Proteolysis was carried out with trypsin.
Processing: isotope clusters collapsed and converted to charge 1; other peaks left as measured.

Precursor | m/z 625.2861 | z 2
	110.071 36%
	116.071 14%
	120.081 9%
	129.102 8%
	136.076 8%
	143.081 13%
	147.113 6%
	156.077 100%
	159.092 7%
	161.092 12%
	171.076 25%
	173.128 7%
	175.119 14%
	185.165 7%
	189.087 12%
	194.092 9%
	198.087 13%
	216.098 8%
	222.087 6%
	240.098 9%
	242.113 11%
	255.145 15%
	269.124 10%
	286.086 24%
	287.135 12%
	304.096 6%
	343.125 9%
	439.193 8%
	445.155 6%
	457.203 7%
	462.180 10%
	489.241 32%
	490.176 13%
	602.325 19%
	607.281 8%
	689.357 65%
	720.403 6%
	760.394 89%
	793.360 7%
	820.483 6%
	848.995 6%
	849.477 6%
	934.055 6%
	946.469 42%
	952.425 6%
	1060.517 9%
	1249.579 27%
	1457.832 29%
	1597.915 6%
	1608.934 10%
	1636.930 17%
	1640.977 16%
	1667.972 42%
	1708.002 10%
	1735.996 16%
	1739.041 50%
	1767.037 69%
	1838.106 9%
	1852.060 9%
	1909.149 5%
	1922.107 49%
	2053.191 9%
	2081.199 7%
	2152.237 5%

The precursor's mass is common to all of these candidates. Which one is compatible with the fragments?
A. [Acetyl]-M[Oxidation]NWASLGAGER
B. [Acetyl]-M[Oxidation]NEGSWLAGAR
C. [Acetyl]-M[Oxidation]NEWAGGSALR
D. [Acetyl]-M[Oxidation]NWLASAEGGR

(A)
Matched b and y ions by option: 9 for A, 4 for B, 4 for C and 7 for D.

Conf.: 90%
Explained peaks: 760.394 [y(8)], 689.357 [y(7)], 946.469 [y(9)], 489.241 [y(5)], 286.086 [b(2)-H2O], 602.325 [y(6)], 175.119 [y(1)], 490.176 [b(3)], 287.135 [y(2)-NH3], 462.180 [a(3)], 240.098 [b(2)-CH4SO], 1060.517 [y(10)], 159.092 [immonium W], 304.096 [b(2)]